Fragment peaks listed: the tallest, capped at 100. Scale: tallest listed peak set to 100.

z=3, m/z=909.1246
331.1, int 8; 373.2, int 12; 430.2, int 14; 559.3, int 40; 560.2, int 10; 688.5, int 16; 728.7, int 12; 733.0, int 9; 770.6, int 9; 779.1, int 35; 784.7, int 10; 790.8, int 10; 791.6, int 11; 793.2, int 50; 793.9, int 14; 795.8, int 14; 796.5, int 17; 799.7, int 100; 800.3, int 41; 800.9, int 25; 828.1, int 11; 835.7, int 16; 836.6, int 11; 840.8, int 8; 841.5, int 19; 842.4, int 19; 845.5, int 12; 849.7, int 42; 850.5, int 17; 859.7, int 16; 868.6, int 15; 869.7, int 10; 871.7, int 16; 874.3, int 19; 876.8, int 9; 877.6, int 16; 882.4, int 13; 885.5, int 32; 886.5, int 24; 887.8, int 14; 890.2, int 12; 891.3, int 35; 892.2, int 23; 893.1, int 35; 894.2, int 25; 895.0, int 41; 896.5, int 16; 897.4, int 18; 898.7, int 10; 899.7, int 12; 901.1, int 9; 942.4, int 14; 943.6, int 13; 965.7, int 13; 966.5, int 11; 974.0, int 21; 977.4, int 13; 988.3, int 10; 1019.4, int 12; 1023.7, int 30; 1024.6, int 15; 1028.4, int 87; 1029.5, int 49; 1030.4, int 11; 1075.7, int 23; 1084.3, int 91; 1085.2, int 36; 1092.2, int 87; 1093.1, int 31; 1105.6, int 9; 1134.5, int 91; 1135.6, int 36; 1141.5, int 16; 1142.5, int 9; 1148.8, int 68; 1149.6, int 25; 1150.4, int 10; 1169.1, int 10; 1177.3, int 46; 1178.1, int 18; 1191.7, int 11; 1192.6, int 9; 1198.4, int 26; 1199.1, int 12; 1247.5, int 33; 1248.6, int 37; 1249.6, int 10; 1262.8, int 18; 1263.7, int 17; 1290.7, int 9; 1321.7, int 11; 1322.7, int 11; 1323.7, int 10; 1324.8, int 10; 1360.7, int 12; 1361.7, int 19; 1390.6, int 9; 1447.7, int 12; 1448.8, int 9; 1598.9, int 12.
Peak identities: b3 at 331.1; y3 at 373.2; b4 at 430.2; y4 at 559.3; y4 isotope at 560.2; b7 or b21-H2O+++ at 779.1; b15++ at 793.2; b16++ at 849.7; y17++ at 974.0; y18++ at 1023.7; y8 at 1028.4; y8 isotope at 1029.5; b20++ at 1084.3; y19++ at 1092.2; y9 at 1141.5; y9 isotope at 1142.5; y20++ at 1148.8; b21++ at 1177.3; y21++ at 1198.4; y22++ or b11 at 1262.8; b13 at 1390.6; b14 at 1447.7; b14 isotope at 1448.8
Top hit: NSEVIHVQLLEGAGHLPQEDWPEK
Est. probability: 0.99
Other possibilities: none
Modifications: none
Molecular formula: C121H185N33O39
Calculated mass: 2724.3507 Da
Error: +0.5 ppm
Bond coverage: 11 of 23
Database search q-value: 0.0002
Organism: Ceratopteris richardii
Order not shown by the fragments: N1-E3, Q8-A13, P17-D20, P22-K24

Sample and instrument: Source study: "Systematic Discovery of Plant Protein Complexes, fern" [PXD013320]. Sample origin: Ceratopteris richardii. The sample: run type: fraction series; material: frond extract; extract: native extract, size exclusion chromatography. Protease used: trypsin. Acquired on Orbitrap Fusion. The fragment scans are low resolution (about ±0.5 m/z).